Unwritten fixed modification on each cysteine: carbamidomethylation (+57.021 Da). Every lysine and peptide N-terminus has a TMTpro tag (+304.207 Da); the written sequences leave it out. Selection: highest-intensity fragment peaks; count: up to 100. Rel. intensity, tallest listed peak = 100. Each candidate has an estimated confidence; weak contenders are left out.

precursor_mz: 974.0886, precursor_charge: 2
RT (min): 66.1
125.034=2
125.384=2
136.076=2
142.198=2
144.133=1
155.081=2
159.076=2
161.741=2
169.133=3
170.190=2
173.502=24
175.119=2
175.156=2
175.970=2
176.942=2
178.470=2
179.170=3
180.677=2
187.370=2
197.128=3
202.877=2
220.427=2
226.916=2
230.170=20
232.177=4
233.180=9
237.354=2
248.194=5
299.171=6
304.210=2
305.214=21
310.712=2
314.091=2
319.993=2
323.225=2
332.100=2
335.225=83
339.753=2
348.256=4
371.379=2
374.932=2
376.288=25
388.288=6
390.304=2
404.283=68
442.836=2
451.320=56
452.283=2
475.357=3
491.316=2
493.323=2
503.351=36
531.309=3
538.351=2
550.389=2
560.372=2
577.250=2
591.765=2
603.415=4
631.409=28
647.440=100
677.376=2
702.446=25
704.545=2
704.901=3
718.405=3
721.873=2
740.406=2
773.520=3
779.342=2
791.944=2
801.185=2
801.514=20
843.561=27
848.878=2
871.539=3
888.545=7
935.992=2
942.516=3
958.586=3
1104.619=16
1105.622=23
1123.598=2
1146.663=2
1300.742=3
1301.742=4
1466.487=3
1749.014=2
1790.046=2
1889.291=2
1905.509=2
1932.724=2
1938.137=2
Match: VVQAVSTDPVPVK, 99%
Formula: C76[13C]14H153N17[15N]4O25; Mass error: -3.7 ppm; Bonds covered: 11 of 12; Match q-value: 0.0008; Neutral mass: 1946.163 Da
Peak assignments:
int(PV-CO) 169.133
int(PV) 197.128
int(VQA) 299.171
cleaved tag 305.214
a1 376.288
b1 404.283
y1 451.320
a2 475.357
b2 503.351
y2 550.389
a3 603.415
b3 631.409
y3 647.440
b4 702.446
a5 773.520
b5 801.514
y5 843.561
b6 888.545
y6 958.586
b8 1104.619
y8 1146.663
b10 1300.742
b10+i 1301.742

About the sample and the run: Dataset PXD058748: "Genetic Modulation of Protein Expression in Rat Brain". The material is from Rattus norvegicus. The protease here was trypsin. Tandem mass spectra were obtained on Orbitrap Fusion by means of HCD fragmentation.